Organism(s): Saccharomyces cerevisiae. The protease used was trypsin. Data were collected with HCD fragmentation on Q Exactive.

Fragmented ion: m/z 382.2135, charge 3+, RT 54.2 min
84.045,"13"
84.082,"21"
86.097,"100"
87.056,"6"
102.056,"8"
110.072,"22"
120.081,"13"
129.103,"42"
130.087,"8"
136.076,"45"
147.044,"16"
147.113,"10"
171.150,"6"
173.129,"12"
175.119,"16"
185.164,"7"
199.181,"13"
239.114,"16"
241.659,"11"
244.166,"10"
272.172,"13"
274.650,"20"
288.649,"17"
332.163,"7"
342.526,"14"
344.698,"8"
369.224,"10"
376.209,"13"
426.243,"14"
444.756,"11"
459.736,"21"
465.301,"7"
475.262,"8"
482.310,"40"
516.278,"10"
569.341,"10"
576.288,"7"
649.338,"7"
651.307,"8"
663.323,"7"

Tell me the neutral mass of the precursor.
1143.619 Da [(m/z − 1.00728) × 3].

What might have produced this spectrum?
  THLSHSPLPR | very high, 99%

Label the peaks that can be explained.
[(86.097, "Imm-L/I"), (110.072, "Imm-H"), (175.119, "y1"), (239.114, "b2"), (241.659, "y4++"), (272.172, "y2"), (288.649, "b5++"), (332.163, "b6++"), (344.698, "y6-H2O++"), (376.209, "parent-H2O+++"), (444.756, "y8-H2O++"), (482.310, "y4"), (569.341, "y5"), (576.288, "b5"), (663.323, "b6")]

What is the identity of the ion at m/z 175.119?
Ion: y1. m/z: 175.119. Corresponds to the last residue (R), charge 1+.